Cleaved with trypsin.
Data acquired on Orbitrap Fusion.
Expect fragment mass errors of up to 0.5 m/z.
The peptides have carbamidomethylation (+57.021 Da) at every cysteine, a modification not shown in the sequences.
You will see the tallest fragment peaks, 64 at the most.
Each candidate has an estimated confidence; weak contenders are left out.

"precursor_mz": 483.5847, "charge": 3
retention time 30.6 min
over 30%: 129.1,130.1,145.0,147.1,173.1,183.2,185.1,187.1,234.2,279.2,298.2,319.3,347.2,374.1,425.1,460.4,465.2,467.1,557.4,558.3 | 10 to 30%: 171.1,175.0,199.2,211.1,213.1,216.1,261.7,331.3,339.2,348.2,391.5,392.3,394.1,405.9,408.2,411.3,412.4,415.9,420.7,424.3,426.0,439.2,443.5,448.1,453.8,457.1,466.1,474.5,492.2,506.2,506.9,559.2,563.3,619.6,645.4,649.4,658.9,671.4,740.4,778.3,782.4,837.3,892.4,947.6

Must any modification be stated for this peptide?
No.

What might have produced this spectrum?
DGNSKFENPILSK
Estimated confidence: near certain, 99%

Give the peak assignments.
129.1 is y(1)-18, 145.0 is a(2), 147.1 is y(1), 173.1 is b(2), 216.1 is y(2)-18, 234.2 is y(2), 279.2 is y(5)^2, 347.2 is y(3), 374.1 is b(4), 460.4 is y(4), 474.5 is y(8)^2, 557.4 is y(5), 558.3 is y(5) iso1, 649.4 is b(6), 671.4 is y(6), 778.3 is b(7), 892.4 is b(8), 947.6 is y(8)

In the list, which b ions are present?
b2, b4, b6, b7 and b8.

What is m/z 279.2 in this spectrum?
mz=279.2; ion=y(5)^2; description=the last 5 residues (PILSK), charge 2+

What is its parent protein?
Leucine aminopeptidase 1 (LAP1, P30184), residues 47 to 59 (not unique: other genes encoding it, 1).